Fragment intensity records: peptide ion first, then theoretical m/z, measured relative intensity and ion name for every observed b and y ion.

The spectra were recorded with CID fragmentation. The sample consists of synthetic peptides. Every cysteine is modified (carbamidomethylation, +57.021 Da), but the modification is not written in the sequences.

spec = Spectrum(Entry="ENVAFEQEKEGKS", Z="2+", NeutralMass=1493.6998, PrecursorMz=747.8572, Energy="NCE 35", masses=[1261.570, 1204.548, 1152.553, 1081.516, 1075.505, 947.411, 934.448, 805.405, 695.336, 690.309, 683.336, 677.346, 626.314, 602.778, 576.780, 561.267, 548.304, 541.262, 414.198, 343.161, 291.166, 244.093], heights=[125, 271, 479, 312, 42, 292, 375, 146, 1000, 208, 562, 500, 167, 125, 104, 167, 292, 208, 167, 146, 229, 125], ann=["b_11", "b_10", "y_10", "y_9", "b_9", "b_8", "y_8", "y_7", "b_12(2+)", "b_6", "y_12(2+)", "y_6", "y_11(2+)", "b_10(2+)", "y_10(2+)", "b_5", "y_5", "y_9(2+)", "b_4", "b_3", "y_3", "b_2"])

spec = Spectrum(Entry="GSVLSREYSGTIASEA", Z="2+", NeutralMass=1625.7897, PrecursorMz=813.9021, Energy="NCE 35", masses=[1408.707, 1383.675, 1321.675, 1270.591, 1250.638, 1183.559, 1137.553, 1036.506, 1027.458, 979.484, 898.415, 892.452, 785.391, 769.378, 741.875, 735.352, 729.389, 704.857, 692.341, 661.341, 648.320, 635.799, 625.822, 600.346, 592.283, 591.298, 569.280, 490.251, 444.245, 377.167, 357.213, 306.130], heights=[164, 30, 702, 134, 1000, 60, 567, 134, 60, 522, 119, 761, 194, 731, 90, 492, 328, 269, 104, 373, 269, 45, 119, 134, 30, 60, 75, 164, 30, 239, 45, 104], ann=["b_14", "y_13", "b_13", "y_12", "b_12", "y_11", "b_11", "b_10", "y_10", "b_9", "y_9", "b_8", "y_15(2+)", "b_15(2+)", "y_14(2+)", "y_8", "b_7", "b_14(2+)", "y_13(2+)", "b_13(2+)", "y_7", "y_12(2+)", "b_12(2+)", "b_6", "y_11(2+)", "y_6", "b_11(2+)", "y_5", "b_5", "y_4", "b_4", "y_3"])

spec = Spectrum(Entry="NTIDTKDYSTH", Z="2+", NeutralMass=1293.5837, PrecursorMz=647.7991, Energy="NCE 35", masses=[1139.521, 1079.500, 1038.474, 966.416, 951.442, 851.389, 788.378, 750.342, 673.352, 622.247, 590.778, 570.264, 545.257, 540.254, 507.220, 483.712, 444.209, 426.198, 344.156, 329.182, 311.627, 257.124, 216.098], heights=[220, 390, 130, 1000, 90, 480, 410, 200, 30, 450, 330, 20, 110, 880, 510, 90, 130, 220, 120, 120, 150, 70, 180], ann=["b_10", "y_9", "b_9", "y_8", "b_8", "y_7", "b_7", "y_6", "b_6", "y_5", "y_10(2+)", "b_10(2+)", "b_5", "y_9(2+)", "y_4", "y_8(2+)", "b_4", "y_7(2+)", "y_3", "b_3", "y_5(2+)", "y_2", "b_2"])

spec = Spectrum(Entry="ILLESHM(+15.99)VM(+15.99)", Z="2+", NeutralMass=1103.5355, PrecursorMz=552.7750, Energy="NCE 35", masses=[991.459, 939.497, 878.375, 840.428, 765.291, 693.393, 636.248, 496.233, 470.252, 469.302, 439.691, 420.718, 412.157, 340.259, 265.122, 227.175, 166.053], heights=[50, 490, 1000, 40, 390, 30, 280, 130, 60, 110, 400, 20, 40, 110, 30, 400, 90], ann=["y_8", "b_8", "y_7", "b_7", "y_6", "b_6", "y_5", "y_8(2+)", "b_8(2+)", "b_4", "y_7(2+)", "b_7(2+)", "y_3", "b_3", "y_2", "b_2", "y_1"])

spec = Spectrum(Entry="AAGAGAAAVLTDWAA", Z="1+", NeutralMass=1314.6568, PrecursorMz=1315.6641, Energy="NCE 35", masses=[1244.627, 1226.616, 1173.590, 1155.579, 1045.531, 969.500, 917.473, 854.473, 846.436, 775.398, 753.425, 676.330, 640.341, 541.273, 470.236], heights=[20, 1000, 60, 760, 10, 210, 40, 80, 30, 40, 130, 20, 130, 50, 10], ann=["y_14", "b_14", "y_13", "b_13", "y_11", "b_12", "y_9", "b_11", "y_8", "y_7", "b_10", "y_6", "b_9", "b_8", "b_7"])